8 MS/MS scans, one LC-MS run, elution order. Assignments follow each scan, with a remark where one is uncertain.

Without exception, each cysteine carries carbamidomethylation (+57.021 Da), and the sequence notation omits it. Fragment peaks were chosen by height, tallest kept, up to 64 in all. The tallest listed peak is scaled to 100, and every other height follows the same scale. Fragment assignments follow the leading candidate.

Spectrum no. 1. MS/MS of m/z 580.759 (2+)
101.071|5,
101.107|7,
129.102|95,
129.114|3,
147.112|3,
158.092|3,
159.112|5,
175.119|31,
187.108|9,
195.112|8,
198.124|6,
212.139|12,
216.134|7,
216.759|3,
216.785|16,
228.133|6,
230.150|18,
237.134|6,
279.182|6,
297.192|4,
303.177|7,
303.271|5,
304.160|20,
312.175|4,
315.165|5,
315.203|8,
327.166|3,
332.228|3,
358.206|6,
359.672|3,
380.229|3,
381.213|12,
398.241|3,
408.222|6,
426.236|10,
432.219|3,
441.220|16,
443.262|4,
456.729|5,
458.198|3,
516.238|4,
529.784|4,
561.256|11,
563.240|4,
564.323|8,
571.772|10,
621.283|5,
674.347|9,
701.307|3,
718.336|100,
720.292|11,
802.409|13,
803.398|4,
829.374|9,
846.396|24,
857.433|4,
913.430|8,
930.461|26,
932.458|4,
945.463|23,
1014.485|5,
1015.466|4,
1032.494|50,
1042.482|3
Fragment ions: 175.119 is y1, 304.160 is y2, 441.220 is y3, 516.238 is y8 2+, 458.198 is b4, 720.292 is b6, 158.092 is y1-NH3, 129.114 is immonium R
Putative peptide: ERGDFN(+0.98)HER 0.50

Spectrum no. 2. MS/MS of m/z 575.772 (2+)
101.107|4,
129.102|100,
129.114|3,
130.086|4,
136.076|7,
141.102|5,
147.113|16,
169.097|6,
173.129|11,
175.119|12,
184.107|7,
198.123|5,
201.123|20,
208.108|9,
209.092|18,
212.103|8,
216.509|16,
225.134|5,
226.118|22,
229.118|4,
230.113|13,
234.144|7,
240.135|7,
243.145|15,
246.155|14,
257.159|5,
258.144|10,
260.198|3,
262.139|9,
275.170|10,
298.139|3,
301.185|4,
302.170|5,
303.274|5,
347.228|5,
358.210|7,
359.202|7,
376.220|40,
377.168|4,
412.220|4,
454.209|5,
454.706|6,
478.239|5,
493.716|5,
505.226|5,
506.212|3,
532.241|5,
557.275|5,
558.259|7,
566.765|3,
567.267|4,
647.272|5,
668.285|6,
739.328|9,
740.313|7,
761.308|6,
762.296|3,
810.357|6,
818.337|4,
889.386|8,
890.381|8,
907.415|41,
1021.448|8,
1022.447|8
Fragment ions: 147.113 is y1, 262.139 is y2, 505.226 is y4, 668.285 is y5, 739.328 is y6, 810.357 is y7, 907.415 is y8, 454.209 is y8 2+, 1022.447 is y9, 412.220 is b4, 129.102 is y1-H2O, 130.086 is y1-NH3, 890.381 is y8-NH3, 226.118 is b2-H2O, 493.716 is b9-H2O 2+, 101.107 is a1, 566.765 is precursor-H2O 2+, 567.267 is precursor-NH3 2+, 240.135 is int. PAA, 532.241 is int. PAAYE, 136.076 is immonium Y
Putative peptide: KN(+0.98)PAAYENDK 0.85; KNPAAYENDK via the M+1 peak 0.10
A deamidated peptide is hard to tell from a heavier isotope of the unmodified one.
Mods: deamidation on N2
Calculated monoisotopic mass: 1149.5302 Da
Matched intensity: 44%
From protein: Cytochrome b-c1 complex subunit 8 (UQCRQ, O14949)
Residues whose order the peaks leave open: E7-N8

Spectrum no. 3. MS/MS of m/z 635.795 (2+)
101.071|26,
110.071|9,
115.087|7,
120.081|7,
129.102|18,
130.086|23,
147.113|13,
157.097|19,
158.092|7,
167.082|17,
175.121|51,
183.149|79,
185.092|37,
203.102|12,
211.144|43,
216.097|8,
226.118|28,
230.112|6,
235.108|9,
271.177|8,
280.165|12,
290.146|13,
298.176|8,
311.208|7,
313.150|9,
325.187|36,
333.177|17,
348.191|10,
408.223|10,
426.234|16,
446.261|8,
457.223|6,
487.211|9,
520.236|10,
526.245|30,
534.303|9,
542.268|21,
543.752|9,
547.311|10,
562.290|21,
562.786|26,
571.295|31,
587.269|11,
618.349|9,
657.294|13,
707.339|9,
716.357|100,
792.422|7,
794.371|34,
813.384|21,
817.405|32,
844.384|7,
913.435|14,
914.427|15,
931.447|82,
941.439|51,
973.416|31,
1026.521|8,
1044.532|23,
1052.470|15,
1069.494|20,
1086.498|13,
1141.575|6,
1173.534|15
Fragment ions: 175.121 is y1, 542.268 is y4, 657.294 is y5, 813.384 is y7, 973.416 is y8, 487.211 is y8 2+, 1086.498 is y9, 543.752 is y9 2+, 1173.534 is y10, 587.269 is y10 2+, 185.092 is b2, 298.176 is b3, 158.092 is y1-NH3, 167.082 is b2-H2O, 280.165 is b3-H2O, 157.097 is a2, 110.071 is immonium H
Putative peptide: PSLCGVDHTER 0.99
Mods: only the fixed ones
Calculated monoisotopic mass: 1269.5772 Da
Matched intensity: 23%
From protein: Protein kinase C gamma type (PRKCG, P05129)
Residues whose order the peaks leave open: G5-V6, H8-E10

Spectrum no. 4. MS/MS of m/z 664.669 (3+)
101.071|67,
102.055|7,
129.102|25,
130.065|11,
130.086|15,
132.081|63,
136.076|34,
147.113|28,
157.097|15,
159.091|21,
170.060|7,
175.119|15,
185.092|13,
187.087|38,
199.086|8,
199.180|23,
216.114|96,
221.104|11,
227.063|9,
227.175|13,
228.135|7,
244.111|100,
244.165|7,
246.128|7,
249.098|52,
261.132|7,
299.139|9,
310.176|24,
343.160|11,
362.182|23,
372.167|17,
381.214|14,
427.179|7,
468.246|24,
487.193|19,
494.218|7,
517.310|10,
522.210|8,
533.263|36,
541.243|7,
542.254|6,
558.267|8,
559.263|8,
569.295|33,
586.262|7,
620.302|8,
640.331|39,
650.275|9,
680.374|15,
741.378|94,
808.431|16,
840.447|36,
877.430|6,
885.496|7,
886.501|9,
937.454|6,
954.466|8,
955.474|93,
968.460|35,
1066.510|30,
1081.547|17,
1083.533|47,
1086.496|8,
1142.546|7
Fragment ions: 175.119 is y1, 517.310 is y4, 680.374 is y5, 808.431 is y6, 968.460 is y7, 1081.547 is y8, 937.454 is y14-H2O 2+, 101.071 is immonium Q, 102.055 is immonium E, 136.076 is immonium Y
Putative peptide: VEM(+15.99)IRQHLCQYTQLR via the M+1 peak 0.85
Mods: oxidation on M3
Calculated monoisotopic mass: 1989.9877 Da
Matched intensity: 15%
From protein: Growth arrest-specific protein 7 (GAS7, O60861)
Residues whose order the peaks leave open: V1-H7, T12-L14

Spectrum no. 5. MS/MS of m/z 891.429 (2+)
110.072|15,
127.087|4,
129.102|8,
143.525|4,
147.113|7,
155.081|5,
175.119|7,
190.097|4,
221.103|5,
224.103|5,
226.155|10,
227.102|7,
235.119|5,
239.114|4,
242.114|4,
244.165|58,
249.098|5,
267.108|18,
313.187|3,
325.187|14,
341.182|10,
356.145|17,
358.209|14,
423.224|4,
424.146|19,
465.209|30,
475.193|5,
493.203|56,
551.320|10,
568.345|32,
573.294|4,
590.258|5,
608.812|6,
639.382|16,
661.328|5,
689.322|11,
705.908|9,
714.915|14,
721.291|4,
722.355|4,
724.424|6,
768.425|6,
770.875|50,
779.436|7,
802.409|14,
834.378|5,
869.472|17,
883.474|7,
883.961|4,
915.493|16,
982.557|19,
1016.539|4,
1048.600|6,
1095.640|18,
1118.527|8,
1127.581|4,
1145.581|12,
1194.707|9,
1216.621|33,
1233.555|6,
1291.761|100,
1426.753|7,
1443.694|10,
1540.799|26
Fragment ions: 175.119 is y1, 721.291 is y6, 834.378 is y7, 1118.527 is y10, 1233.555 is y11, 1443.694 is y13, 722.355 is y13 2+, 770.875 is y14 2+, 155.081 is b2, 242.114 is b3, 224.103 is b3-H2O, 127.087 is a2
Putative peptide: GPSPPLN(+0.98)GNILSCSPDR 0.90
Mods: deamidation on N7
Calculated monoisotopic mass: 1780.8414 Da
Matched intensity: 13%
From protein: Microtubule-associated protein 1A (MAP1A, P78559)
Residues whose order the peaks leave open: G1-P2, P5-L6, G8-I10, S12-D16

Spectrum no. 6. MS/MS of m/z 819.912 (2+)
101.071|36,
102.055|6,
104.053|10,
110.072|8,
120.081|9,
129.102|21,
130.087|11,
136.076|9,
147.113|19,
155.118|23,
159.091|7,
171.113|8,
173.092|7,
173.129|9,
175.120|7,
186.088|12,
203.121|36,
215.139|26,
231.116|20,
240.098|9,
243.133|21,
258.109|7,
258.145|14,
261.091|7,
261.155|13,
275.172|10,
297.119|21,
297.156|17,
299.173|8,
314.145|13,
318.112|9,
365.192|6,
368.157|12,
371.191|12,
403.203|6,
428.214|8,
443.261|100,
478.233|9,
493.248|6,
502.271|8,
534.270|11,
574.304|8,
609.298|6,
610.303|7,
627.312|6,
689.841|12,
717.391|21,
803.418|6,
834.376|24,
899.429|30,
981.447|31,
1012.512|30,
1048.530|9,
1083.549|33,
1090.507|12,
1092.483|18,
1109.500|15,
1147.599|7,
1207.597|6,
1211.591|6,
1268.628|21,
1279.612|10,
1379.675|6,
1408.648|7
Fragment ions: 147.113 is y1, 275.172 is y2, 443.261 is y4, 574.304 is y5, 899.429 is y8, 1012.512 is y9, 1083.549 is y10, 1268.628 is y12, 243.133 is b2, 371.191 is b3, 428.214 is b4, 627.312 is b6, 129.102 is y1-H2O, 130.087 is y1-NH3, 258.145 is y2-NH3, 1379.675 is y13-NH3, 689.841 is y13-H2O 2+, 609.298 is b6-H2O, 215.139 is a2, 186.088 is int. QG, 240.098 is int. EQ-H2O, 258.109 is int. EQ, 297.156 is int. PAQ, 314.145 is int. QGQ, 101.071 is immonium Q, 102.055 is immonium E, 104.053 is immonium M
Putative peptide: LEQGQAID(-18.01)DLMPAQK 0.45; LEQGQAIDD(-18.01)LMPAQK 0.45
The fragments leave the site open.
From protein: Creatine kinase B-type (CKB, P12277)

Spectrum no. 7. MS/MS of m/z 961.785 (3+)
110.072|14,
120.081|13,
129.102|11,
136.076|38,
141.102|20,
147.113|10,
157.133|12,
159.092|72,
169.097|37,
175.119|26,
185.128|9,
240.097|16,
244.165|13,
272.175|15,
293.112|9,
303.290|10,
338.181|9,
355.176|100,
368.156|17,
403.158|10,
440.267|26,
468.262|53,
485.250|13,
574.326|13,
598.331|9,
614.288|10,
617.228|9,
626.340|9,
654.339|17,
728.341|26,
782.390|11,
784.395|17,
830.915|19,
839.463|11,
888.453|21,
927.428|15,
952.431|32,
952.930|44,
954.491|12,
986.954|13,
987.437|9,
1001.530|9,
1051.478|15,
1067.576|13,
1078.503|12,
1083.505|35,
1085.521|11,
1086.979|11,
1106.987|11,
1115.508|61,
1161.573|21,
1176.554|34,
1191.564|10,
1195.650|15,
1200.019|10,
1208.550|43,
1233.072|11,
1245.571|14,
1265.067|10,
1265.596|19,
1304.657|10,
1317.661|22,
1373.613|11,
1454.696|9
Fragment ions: 175.119 is y1, 574.326 is y5, 888.453 is y8, 1001.530 is y9, 1161.573 is y10, 1317.661 is y12, 1454.696 is y13, 986.954 is y18 2+, 1051.478 is y19 2+, 1086.979 is y20 2+, 1208.550 is y22 2+, 1265.067 is y23 2+, 169.097 is b2, 355.176 is b3, 468.262 is b4, 654.339 is b5, 782.390 is b7, 1115.508 is b10, 1106.987 is y21-NH3 2+, 1200.019 is y22-NH3 2+, 141.102 is a2, 440.267 is a4, 626.340 is a5, 157.133 is int. IA-CO, 185.128 is int. IA, 110.072 is immonium H, 159.092 is immonium W
Putative peptide: PAWLWGAEM(+15.99)GANEHGVCIANEAINTR 0.95
Mods: oxidation on M9
Calculated monoisotopic mass: 2882.3228 Da
Matched intensity: 53%
From protein: Secernin-1 (SCRN1, Q12765)
Residues whose order the peaks leave open: P1-A2, M9-G10, A11-E13, G15-V16, A19-E21, A22-T25

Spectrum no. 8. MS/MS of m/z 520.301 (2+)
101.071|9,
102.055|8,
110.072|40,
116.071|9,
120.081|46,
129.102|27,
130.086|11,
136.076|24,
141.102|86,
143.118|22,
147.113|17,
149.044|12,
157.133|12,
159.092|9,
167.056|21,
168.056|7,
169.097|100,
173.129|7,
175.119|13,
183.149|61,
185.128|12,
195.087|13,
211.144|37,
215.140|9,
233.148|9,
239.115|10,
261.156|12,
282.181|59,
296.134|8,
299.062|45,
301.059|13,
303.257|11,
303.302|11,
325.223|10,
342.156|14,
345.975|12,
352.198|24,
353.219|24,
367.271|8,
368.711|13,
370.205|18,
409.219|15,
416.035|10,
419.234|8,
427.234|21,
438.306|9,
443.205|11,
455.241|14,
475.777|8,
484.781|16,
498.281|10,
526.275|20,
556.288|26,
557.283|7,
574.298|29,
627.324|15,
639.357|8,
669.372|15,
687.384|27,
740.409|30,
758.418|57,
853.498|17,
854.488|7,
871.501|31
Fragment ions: 233.148 is y2, 370.205 is y3, 427.234 is y4, 574.298 is y5, 687.384 is y6, 758.418 is y7, 871.501 is y8, 484.781 is y9 2+, 169.097 is b2, 282.181 is b3, 353.219 is b4, 215.140 is y2-H2O, 352.198 is y3-H2O, 409.219 is y4-H2O, 556.288 is y5-H2O, 669.372 is y6-H2O, 740.409 is y7-H2O, 853.498 is y8-H2O, 475.777 is y9-H2O 2+, 141.102 is a2, 325.223 is a4, 157.133 is int. LA-CO, 183.149 is int. PL-CO, 185.128 is int. LA, 195.087 is int. GH, 211.144 is int. PL, 239.115 is int. HT, 296.134 is int. GHT, 342.156 is int. FGH, 443.205 is int. FGHT, 455.241 is int. LFGH, 110.072 is immonium H, 120.081 is immonium F
Putative peptide: APLALFGHTL 0.99
Mods: none
Calculated monoisotopic mass: 1038.5862 Da
Matched intensity: 69%
From protein: Microtubule-associated protein 2 (MAP2, P11137)
Residues whose order the peaks leave open: T9-L10

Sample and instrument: Species: Homo sapiens. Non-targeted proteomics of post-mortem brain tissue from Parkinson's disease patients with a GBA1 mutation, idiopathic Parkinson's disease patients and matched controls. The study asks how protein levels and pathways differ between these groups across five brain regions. Recorded for this sample: material: brain tissue; clinical group: idiopathic Parkinson's disease. The sample was digested using trypsin. Run on Q Exactive HF, fragmented with HCD.